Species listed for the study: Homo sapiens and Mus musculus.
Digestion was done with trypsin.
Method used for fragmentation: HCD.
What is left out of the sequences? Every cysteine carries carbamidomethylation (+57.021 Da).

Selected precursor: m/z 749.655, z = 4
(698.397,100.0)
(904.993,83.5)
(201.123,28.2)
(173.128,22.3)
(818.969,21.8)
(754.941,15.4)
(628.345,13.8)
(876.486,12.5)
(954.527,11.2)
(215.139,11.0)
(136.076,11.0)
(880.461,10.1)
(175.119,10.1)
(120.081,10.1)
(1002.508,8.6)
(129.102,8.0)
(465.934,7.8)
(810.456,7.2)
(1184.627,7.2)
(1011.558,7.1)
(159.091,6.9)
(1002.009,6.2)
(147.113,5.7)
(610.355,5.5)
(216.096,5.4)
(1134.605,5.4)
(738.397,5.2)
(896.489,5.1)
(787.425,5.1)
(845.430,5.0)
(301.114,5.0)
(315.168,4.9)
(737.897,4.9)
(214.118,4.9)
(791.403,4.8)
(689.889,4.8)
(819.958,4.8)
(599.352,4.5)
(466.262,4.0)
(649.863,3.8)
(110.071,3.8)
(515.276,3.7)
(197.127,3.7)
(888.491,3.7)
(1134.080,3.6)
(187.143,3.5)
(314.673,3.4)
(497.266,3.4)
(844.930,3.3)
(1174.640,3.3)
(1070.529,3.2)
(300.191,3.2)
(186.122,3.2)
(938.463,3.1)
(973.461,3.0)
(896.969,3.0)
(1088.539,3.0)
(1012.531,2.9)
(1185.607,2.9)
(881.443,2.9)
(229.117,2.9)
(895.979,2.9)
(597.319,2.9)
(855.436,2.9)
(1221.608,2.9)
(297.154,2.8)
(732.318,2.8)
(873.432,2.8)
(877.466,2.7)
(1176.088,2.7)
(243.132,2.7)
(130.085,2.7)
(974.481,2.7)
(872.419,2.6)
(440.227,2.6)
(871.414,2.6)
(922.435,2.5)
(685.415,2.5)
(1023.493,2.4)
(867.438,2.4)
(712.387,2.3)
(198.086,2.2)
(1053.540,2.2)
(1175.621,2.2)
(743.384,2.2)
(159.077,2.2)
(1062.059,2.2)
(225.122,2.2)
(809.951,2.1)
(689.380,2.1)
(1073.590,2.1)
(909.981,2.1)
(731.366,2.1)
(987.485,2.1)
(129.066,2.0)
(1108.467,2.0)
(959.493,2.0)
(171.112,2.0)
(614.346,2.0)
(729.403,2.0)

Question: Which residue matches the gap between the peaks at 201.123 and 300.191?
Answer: The gap comes to 99.068. The residue that fits is valine (V), residue mass 99.068.

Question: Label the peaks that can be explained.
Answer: 175.119 = y_1 +R, 614.346 = y_4 +PWR, 599.352 = y_10(2+), 649.863 = y_11(2+) +T, 698.397 = y_12(2+) +P, 465.934 = y_12(3+), 754.941 = y_13(2+) +L, 818.969 = y_14(2+) +Q, 876.486 = y_15(2+) +D, 904.993 = y_16(2+) +G, 954.527 = y_17(2+) +V, 1011.558 = y_18(2+) +N, 1062.059 = y_19(2+) +T, 1134.080 = y_21(2+) +GS, 1184.627 = y_22(2+) +T, 201.123 = b_2 +TV, 300.191 = b_3 +V, 515.276 = b_5 +NT, 729.403 = b_7 +IT, 1088.539 = b_11, 597.319 = y_4-17, 689.380 = y_12-18(2+), 689.889 = y_12-17(2+), 809.951 = y_14-18(2+), 810.456 = y_14-17(2+), 895.979 = y_16-18(2+), 896.489 = y_16-17(2+), 1053.540 = y_19-17(2+), 1175.621 = y_22-18(2+), 1176.088 = y_22-17(2+), 497.266 = b_5-18, 610.355 = b_6-18, 712.387 = b_7-17, 1070.529 = b_11-18, 173.128 = a_2, 159.077 = int(TG), 186.122 = int(VN-28), 187.143 = int(TI-28), 197.127 = int(VP), 198.086 = int(NT-18), 214.118 = int(VN), 215.139 = int(TI), 216.096 = int(NT), 297.154 = int(VNT-18), 301.114 = int(GDQ), 315.168 = int(VNT), 159.091 = W immonium

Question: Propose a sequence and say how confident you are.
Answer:
- TVVNTITGSTNVGDQLPTGQLSVVPWRR (0.99)

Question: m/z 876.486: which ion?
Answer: The peak at m/z 876.486 is the ion y_15(2+), which here means the last 15 residues (DQLPTGQLSVVPWRR), charge 2+.